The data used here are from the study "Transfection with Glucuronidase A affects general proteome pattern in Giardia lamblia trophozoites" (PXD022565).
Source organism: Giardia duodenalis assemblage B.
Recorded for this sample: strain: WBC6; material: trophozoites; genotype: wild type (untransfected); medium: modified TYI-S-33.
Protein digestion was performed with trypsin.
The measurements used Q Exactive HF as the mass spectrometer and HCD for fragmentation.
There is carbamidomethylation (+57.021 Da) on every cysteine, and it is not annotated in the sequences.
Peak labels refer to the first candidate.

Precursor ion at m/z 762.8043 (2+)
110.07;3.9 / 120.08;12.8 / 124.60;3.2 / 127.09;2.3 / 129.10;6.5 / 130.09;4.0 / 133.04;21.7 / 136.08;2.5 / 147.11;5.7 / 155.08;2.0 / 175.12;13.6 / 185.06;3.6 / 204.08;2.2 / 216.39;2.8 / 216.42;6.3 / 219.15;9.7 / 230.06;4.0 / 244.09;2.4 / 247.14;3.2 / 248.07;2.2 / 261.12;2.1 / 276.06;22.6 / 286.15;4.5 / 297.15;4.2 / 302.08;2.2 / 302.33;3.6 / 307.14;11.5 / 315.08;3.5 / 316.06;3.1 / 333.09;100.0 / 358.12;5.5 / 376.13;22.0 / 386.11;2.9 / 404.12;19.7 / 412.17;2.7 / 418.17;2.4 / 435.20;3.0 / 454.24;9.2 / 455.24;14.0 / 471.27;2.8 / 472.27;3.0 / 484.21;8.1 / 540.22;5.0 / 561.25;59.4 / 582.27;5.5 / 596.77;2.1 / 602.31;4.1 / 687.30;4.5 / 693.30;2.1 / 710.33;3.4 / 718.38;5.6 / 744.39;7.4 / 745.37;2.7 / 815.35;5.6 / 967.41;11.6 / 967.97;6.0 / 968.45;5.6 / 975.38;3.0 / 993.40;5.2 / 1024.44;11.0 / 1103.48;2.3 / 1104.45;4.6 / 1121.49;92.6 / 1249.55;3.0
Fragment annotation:
147.11	y1+ +K
307.14	y2+ +C
435.20	y3+ +Q
582.27	y4+ +F
710.33	y5+ +Q
967.41	y7+ +PC
484.21	y7++
1024.44	y8+ +G
1121.49	y9+ +P
561.25	y9++
596.77	y10++ +A
1249.55	y11+ +G
276.06	b2+ +CD
333.09	b3+ +G
404.12	b4+ +A
129.10	y1-H2O+
130.09	y1-NH3+
418.17	y3-NH3+
693.30	y5-NH3+
1104.45	y9-NH3+
315.08	b3-H2O+
386.11	b4-H2O+
133.04	a1+
248.07	a2+
376.13	a4+
127.09	PG-CO internal
155.08	PG internal
244.09	DGA internal
412.17	PGPC internal
540.22	PGPCQ internal
687.30	PGPCQF internal
120.08	Imm-F
ID: CDGAPGPCQFQCK
Certainty: secure
Alternatives: nothing close
Modified residues: only the fixed ones; Formula: C61H93N19O21S3; Calculated mass: 1523.5956 Da; Intensity explained: 75%; Observed mass: 1523.594 Da; Stretches of unproven order: C1-D2, P7-C8